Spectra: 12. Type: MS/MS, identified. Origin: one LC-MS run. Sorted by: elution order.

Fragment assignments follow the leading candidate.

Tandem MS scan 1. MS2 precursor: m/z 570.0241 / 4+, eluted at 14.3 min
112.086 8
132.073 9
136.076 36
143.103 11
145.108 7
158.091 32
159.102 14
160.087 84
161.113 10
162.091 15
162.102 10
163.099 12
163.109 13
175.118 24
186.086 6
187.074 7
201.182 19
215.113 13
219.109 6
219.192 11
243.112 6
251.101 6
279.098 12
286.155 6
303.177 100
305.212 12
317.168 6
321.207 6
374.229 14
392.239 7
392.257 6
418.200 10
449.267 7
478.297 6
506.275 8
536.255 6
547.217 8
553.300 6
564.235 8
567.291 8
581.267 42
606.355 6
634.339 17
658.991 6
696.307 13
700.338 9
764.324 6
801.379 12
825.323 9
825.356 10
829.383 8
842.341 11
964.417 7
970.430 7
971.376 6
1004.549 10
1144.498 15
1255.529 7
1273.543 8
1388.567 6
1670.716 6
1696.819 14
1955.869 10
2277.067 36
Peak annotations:
175.12,y1+ +R
303.18,y3+ +AG
418.20,y4+ +D
581.27,y5+ +Y
696.31,y6+ +D
825.32,y7+ +E
1144.50,y9+ +YR
1273.54,y10+ +E
1388.57,y11+ +D
392.24,b1+ +(+304.21)-S
449.27,b2+ +G
634.34,b4+ +GQ
1004.55,b7+ +VRD
567.29,b8++ +E
1696.82,b12+
158.09,y1-NH3+
215.11,y2-NH3+
286.16,y3-NH3+
564.24,y5-NH3+
964.42,y8-NH3+
1255.53,y10-H2O+
764.32,y12-NH3++
478.30,a3+
2277.07,parent+
186.09,internal GQ
251.10,internal DY-CO
279.10,internal DY
112.09,imm R-NH3
136.08,imm Y
305.21,intact tag
Proposed sequence: (+304.21)-SGGQVRDEYREDYDAGR
Estimated confidence: 99%
Mods: an iTRAQ 8-plex tag on the N-terminus | Calculated mass: 2276.0725 Da | Mass error: -2.3 ppm | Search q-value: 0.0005

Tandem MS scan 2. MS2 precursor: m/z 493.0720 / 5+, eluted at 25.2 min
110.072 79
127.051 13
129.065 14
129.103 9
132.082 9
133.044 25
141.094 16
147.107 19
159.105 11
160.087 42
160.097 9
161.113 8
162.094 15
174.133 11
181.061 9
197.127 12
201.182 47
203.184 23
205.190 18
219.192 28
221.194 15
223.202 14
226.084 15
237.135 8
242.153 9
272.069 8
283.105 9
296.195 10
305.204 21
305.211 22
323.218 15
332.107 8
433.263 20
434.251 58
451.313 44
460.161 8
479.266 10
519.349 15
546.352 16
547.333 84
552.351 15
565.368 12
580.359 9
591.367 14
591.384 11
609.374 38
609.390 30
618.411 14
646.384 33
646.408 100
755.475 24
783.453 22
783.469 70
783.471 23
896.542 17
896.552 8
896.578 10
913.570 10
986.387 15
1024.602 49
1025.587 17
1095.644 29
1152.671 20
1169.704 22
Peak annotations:
451.31,y1+ +K(+304.21)
609.39,y3+ +GT
434.25,b1+ +(+304.21)-E
547.33,b2+ +I
646.41,b3+ +V
783.47,b4+ +H
896.55,b5+ +I
1024.60,b6+ +Q
1095.64,b7+ +A
1152.67,b8+ +G
591.38,y3-H2O+
296.20,y3-H2O++
519.35,a2+
618.41,a3+
755.48,a4+
129.07,internal AG
237.14,internal VH
460.16,internal QC(+57.02)GN
110.07,imm H
133.04,imm C(cam)
305.21,intact tag
Proposed sequence: (+304.21)-EIVHIQAGQC(+57.02)GNQIGTK(+304.21)
Estimated confidence: 99%
Mods: an iTRAQ 8-plex tag on the N-terminus, carbamidomethylation on C10 and an iTRAQ 8-plex tag on K17 | Calculated mass: 2460.3369 Da | Mass error: -5.4 ppm | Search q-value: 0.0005

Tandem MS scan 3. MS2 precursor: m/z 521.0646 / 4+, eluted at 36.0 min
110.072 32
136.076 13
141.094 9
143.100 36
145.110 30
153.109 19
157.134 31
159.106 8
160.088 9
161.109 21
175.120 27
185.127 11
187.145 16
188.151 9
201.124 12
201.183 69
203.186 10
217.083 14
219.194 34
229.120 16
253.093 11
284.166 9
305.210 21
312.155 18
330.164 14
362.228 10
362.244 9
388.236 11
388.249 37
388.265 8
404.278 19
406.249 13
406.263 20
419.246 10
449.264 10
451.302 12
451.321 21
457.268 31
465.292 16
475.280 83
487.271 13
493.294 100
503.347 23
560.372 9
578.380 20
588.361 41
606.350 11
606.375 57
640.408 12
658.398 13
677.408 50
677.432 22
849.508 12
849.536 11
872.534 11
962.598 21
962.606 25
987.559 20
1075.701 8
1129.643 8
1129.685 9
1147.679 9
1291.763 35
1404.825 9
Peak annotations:
175.12,y1+ +R
849.51,y4+ +NQK(+304.21)
962.61,y5+ +I
1075.70,y6+ +I
1291.76,y8+ +DT
1404.83,y9+ +I
406.26,b1+ +(+304.21)-T
493.29,b2+ +S
606.38,b3+ +I
677.41,b4+ +A
475.28,b2-H2O+
588.36,b3-H2O+
465.29,a2+
578.38,a3+
312.16,internal IDT-H2O
330.16,internal IDT
305.21,intact tag
Proposed sequence: (+304.21)-TSIAIDTIINQK(+304.21)R
Estimated confidence: 99%
Mods: an iTRAQ 8-plex tag on the N-terminus and an iTRAQ 8-plex tag on K12 | Calculated mass: 2080.2466 Da | Mass error: -8.3 ppm | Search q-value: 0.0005

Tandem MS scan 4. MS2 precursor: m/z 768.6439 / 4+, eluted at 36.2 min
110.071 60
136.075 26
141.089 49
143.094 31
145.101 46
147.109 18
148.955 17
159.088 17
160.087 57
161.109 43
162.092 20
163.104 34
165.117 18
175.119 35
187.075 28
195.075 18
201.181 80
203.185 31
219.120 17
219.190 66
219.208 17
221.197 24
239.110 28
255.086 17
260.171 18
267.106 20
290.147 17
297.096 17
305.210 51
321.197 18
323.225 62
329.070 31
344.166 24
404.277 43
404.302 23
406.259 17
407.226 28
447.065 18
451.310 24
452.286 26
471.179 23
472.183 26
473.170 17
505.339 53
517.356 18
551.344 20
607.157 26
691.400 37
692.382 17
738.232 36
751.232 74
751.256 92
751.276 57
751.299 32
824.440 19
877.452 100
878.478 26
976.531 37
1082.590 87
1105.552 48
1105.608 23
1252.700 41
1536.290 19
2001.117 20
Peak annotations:
175.12,y1+ +R
290.15,y2+ +D
1082.59,y7+
1252.70,y9+ +AV
824.44,y12++ +HEE
404.28,b1+ +(+304.21)-V
691.40,b4+ +TGE
877.45,b6+ +AD
976.53,b7+ +V
1105.55,b8+ +E
1536.29,parent++
110.07,imm H
Proposed sequence: (+304.21)-VTGEADVEFATHEEAVAAMSK(+304.21)DR
Estimated confidence: 90%
Mods: an iTRAQ 8-plex tag on the N-terminus and an iTRAQ 8-plex tag on K21 | Calculated mass: 3070.5491 Da | Mass error: -0.8 ppm | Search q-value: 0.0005

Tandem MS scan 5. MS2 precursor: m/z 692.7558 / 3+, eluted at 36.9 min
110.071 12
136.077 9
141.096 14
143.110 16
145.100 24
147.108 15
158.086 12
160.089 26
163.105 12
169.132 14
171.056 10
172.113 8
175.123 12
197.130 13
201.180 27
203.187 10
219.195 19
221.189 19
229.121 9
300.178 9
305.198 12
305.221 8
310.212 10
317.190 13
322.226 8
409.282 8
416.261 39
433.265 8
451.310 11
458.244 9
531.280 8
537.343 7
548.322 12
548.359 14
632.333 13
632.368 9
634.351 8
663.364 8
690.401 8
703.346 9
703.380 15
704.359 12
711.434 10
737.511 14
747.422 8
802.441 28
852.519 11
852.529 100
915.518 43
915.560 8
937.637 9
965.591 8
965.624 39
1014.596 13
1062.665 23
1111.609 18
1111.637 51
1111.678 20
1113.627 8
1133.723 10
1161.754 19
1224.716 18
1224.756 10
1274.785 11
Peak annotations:
317.19,y3+ +AAR
416.26,y4+ +V
531.28,y5+ +D
632.33,y6+ +T
703.38,y7+ +A
802.44,y8+ +V
915.52,y9+ +L
1014.60,y10+ +V
1111.64,y11+ +P
1224.72,y12+ +I
737.51,b1+ +(+304.21)-K(+304.21)
852.53,b2+ +D
965.62,b3+ +I
1062.67,b4+ +P
1161.75,b5+ +V
937.64,a3+
310.21,internal IPV
409.28,internal PVLV
Proposed sequence: (+304.21)-K(+304.21)DIPVLVATDVAAR
Estimated confidence: 99%
Mods: an iTRAQ 8-plex tag on the N-terminus and an iTRAQ 8-plex tag on K1 | Calculated mass: 2075.2564 Da | Mass error: -5.2 ppm | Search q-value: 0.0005

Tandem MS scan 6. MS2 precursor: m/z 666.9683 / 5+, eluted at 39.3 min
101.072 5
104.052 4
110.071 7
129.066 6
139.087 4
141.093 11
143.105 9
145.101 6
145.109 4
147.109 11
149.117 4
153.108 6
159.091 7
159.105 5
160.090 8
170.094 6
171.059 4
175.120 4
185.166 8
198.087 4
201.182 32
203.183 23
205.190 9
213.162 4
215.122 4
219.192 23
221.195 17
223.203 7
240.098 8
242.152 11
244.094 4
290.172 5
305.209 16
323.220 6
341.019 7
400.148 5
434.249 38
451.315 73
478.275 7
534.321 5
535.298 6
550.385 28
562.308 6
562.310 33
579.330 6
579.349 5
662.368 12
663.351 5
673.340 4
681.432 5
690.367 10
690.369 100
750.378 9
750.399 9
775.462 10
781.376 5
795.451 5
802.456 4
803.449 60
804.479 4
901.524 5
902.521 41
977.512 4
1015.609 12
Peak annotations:
451.32,y1+ +K(+304.21)
550.39,y2+ +V
681.43,y3+ +M
434.25,b1+ +(+304.21)-E
562.31,b2+ +Q
690.37,b3+ +Q
803.45,b4+ +I
902.52,b5+ +V
1015.61,b6+ +I
673.34,b3-NH3+
534.32,a2+
662.37,a3+
775.46,a4+
244.09,internal EN
101.07,imm Q
104.05,imm M
305.21,intact tag
Proposed sequence: (+304.21)-EQQIVIQSSGGLSK(+304.21)DDIENMVK(+304.21)
Estimated confidence: 90%
Mods: an iTRAQ 8-plex tag on the N-terminus, an iTRAQ 8-plex tag on K14 and an iTRAQ 8-plex tag on K22 | Calculated mass: 3329.8269 Da | Mass error: -6.5 ppm | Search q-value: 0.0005

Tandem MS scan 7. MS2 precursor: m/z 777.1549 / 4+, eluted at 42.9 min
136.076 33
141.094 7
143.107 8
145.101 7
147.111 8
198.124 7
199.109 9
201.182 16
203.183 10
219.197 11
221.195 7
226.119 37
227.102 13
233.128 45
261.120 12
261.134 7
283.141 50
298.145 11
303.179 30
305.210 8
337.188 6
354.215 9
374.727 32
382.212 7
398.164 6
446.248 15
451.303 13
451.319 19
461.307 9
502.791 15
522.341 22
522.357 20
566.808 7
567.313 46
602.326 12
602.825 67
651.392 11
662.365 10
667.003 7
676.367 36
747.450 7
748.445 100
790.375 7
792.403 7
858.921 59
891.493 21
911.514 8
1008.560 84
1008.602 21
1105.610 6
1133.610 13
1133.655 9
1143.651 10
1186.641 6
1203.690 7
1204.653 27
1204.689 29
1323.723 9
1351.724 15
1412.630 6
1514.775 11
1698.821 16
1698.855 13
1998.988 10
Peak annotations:
451.32,y1+ +K(+304.21)
522.36,y2+ +A
651.39,y3+ +E
748.45,y4+ +P
374.73,y4++
911.51,y5+ +Y
1008.56,y6+ +P
461.31,b1+ +(+304.21)-R
891.49,b5+
446.25,b5++
502.79,b6++ +L
1133.61,b7+ +E
567.31,b7++
1204.65,b8+ +A
602.83,b8++
1351.72,b9+ +F
676.37,b9++
1514.78,b10+ +Y
858.92,b12++ +SD
1998.99,b15+ +PQG
1186.64,b8-H2O+
792.40,b11-H2O++
1698.86,b12-H2O+
1323.72,a9+
198.12,internal PQ-CO
226.12,internal PQ
227.10,internal PE
233.13,internal PY-CO
261.12,internal PY
398.16,internal DPQG
136.08,imm Y
305.21,intact tag
Proposed sequence: (+304.21)-RGPFELEAFYSDPQGVPYPEAK(+304.21)
Estimated confidence: 99%
Mods: an iTRAQ 8-plex tag on the N-terminus and an iTRAQ 8-plex tag on K22 | Calculated mass: 3104.6069 Da | Mass error: -5.3 ppm | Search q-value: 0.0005

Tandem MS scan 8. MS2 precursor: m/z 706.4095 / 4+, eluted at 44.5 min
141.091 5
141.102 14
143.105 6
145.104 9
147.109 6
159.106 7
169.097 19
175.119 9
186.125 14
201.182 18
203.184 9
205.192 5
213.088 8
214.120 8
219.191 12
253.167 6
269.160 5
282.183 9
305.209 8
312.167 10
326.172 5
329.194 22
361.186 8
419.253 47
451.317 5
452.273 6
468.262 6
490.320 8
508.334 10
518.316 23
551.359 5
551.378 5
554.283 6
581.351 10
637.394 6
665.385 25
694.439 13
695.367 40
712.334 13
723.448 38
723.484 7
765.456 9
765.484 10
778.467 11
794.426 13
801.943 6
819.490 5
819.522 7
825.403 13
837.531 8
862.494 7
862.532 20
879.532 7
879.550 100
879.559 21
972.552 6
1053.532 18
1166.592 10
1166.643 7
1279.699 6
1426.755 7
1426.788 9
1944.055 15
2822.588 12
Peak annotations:
175.12,y1+ +R
329.19,y3+ +PG
879.55,y8+
419.25,b1+ +(+304.21)-N
518.32,b2+ +V
665.39,b3+ +F
778.47,b4+ +I
801.94,b12++
1944.06,b15+ +IID
972.55,b15++
312.17,y3-NH3+
468.26,y4-NH3+
581.35,y5-NH3+
694.44,y6-NH3+
765.48,y7-NH3+
862.53,y8-NH3+
490.32,a2+
637.39,a3+
141.10,internal PA-CO
169.10,internal PA
551.36,internal PAILR
305.21,intact tag
Proposed sequence: (+304.21)-NVFIIGATNRPDIIDPAILRPGR
Estimated confidence: 90%
Mods: an iTRAQ 8-plex tag on the N-terminus | Calculated mass: 2821.6233 Da | Mass error: -5.1 ppm | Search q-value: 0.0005

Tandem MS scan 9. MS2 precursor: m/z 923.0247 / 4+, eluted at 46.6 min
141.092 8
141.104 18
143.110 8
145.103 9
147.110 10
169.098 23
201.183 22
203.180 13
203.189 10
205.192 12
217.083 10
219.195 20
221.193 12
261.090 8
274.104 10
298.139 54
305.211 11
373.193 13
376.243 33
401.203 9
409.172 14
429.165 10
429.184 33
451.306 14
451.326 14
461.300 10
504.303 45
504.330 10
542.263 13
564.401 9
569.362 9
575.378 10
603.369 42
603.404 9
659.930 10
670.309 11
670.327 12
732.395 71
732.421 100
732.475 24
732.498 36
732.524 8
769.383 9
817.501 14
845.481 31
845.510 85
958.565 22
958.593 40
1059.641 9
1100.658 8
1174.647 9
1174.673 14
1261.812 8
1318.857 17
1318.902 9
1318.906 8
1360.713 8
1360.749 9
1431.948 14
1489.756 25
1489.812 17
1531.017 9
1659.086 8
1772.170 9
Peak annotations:
451.33,y1+ +K(+304.21)
564.40,y2+ +L
732.50,y4+ +PA
1318.86,y7+ +GPK(+304.21)
659.93,y7++
1431.95,y8+ +L
1531.02,y9+ +V
1659.09,y10+ +Q
1772.17,y11+ +I
1100.66,y15++
376.24,b1+ +(+304.21)-A
504.30,b2+ +Q
603.37,b3+ +V
732.42,b4+ +E
845.51,b5+ +I
958.59,b6+ +I
1059.64,b7+ +T
1174.67,b8+ +D
1360.71,b10+ +GE
1489.76,b11+ +E
575.38,a3+
817.50,a5+
141.10,internal PA-CO
169.10,internal PA
217.08,internal TD
261.09,internal EM
274.10,internal TDG
298.14,internal EPA
542.26,internal PAEMI
305.21,intact tag
Proposed sequence: (+304.21)-AQVEIITDGEEPAEMIQVLGPK(+304.21)PALK(+304.21)
Estimated confidence: 99%
Mods: an iTRAQ 8-plex tag on the N-terminus, an iTRAQ 8-plex tag on K22 and an iTRAQ 8-plex tag on K26 | Calculated mass: 3688.0889 Da | Mass error: -5.2 ppm | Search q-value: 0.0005

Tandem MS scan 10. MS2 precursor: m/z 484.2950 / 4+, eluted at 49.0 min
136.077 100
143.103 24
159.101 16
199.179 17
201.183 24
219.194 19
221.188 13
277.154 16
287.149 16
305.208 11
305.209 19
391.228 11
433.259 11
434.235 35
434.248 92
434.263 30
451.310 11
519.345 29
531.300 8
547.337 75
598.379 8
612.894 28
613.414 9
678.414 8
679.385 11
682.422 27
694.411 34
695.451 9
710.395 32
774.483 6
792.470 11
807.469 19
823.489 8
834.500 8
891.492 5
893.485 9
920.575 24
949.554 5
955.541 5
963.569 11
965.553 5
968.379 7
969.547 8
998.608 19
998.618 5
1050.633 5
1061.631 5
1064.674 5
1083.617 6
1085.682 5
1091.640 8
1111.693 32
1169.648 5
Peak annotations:
451.31,y1+ +K(+304.21)
598.38,y2+ +F
695.45,y3+ +P
998.61,y5+ +FR
1111.69,y6+ +L
612.89,y7++ +L
694.41,y8++ +Y
434.25,b1+ +(+304.21)-E
547.34,b2+ +L
710.40,b3+ +Y
823.49,b4+ +L
678.41,y3-NH3+
834.50,y4-NH3+
519.35,a2+
277.15,internal LY
136.08,imm Y
305.21,intact tag
Proposed sequence: (+304.21)-ELYLLFRPFK(+304.21)
Estimated confidence: 99%
Mods: an iTRAQ 8-plex tag on the N-terminus and an iTRAQ 8-plex tag on K10 | Calculated mass: 1933.1651 Da | Mass error: -7.3 ppm | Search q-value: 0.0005

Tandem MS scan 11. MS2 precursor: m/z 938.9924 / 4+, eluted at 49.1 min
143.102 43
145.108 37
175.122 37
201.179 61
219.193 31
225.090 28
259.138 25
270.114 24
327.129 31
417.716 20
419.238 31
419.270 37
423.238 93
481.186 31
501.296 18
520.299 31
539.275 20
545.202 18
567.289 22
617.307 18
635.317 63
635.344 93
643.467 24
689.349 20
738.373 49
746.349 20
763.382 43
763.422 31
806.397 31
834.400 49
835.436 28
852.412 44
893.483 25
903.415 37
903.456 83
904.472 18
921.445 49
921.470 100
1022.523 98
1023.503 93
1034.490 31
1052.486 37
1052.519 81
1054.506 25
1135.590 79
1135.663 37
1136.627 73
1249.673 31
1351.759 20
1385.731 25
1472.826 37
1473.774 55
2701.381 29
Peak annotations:
175.12,y1+ +R
423.24,y3+ +FT
738.37,y6+ +VTD
852.41,y7+ +N
1022.52,y9+ +GI
1135.59,y10+ +L
1385.73,y12+ +HL
520.30,b2+ +(+304.21)-NT
635.32,b3+ +D
763.38,b4+ +Q
921.47,b6+ +AS
1052.49,b7+ +M
259.14,y2-NH3+
834.40,y7-H2O+
417.72,y7-H2O++
617.31,b3-H2O+
746.35,b4-NH3+
903.46,b6-H2O+
1034.49,b7-H2O+
327.13,internal PDN
Proposed sequence: (+304.21)-NTDQASMPDNTAAQK(+304.21)VSHLLGINVTDFTR
Estimated confidence: 90%
Mods: an iTRAQ 8-plex tag on the N-terminus and an iTRAQ 8-plex tag on K15 | Calculated mass: 3751.9413 Da | Mass error: -0.2 ppm | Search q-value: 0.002

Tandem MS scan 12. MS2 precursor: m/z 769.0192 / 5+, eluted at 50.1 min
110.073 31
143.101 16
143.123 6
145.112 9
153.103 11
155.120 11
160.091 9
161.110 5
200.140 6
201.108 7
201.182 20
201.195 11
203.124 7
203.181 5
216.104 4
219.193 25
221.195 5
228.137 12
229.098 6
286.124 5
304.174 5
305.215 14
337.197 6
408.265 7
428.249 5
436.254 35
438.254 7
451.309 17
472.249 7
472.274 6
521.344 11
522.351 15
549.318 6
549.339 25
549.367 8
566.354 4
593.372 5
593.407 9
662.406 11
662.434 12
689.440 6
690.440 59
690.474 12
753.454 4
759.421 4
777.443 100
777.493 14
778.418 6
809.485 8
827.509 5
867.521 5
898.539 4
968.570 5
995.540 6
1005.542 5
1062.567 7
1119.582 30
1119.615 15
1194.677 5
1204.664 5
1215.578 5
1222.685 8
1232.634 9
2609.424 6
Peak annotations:
451.31,y1+ +K(+304.21)
522.35,y2+ +A
690.44,y4+ +PA
827.51,y5+ +H
2609.42,y21+
436.25,b1+ +(+304.21)-M
549.34,b2+ +L
662.43,b3+ +L
777.44,b4+ +D
1005.54,b6+ +PM
1062.57,b7+ +G
1119.58,b8+ +G
408.27,a1+
521.34,a2+
286.12,internal PMG
110.07,imm H
305.22,intact tag
Proposed sequence: (+304.21)-MLLDPMGGIVMTNDGNAILREIQVQHPAAK(+304.21)
Estimated confidence: 90%
Mods: an iTRAQ 8-plex tag on the N-terminus and an iTRAQ 8-plex tag on K30 | Calculated mass: 3840.0674 Da | Mass error: -2.0 ppm | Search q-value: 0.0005

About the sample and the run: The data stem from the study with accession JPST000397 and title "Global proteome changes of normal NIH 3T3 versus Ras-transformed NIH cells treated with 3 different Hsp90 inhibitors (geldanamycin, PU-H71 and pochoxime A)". Sample organism: Mus musculus. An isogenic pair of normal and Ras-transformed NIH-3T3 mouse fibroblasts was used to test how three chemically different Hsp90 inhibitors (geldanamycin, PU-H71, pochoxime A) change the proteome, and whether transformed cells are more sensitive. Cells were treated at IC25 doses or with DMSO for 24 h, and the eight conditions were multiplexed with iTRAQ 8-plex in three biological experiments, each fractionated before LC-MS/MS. Sample conditions: material: cultured fibroblast cells; time: 24 h treatment; medium: DMEM with 10% fetal bovine serum; mixed in run: normal NIH-3T3 and Ras-transformed NIH-3T3 cells treated with vehicle (DMSO), geldanamycin, PU-H71 or pochoxime A. The proteins underwent trypsin digestion. Acquisition instrument: TripleTOF 5600.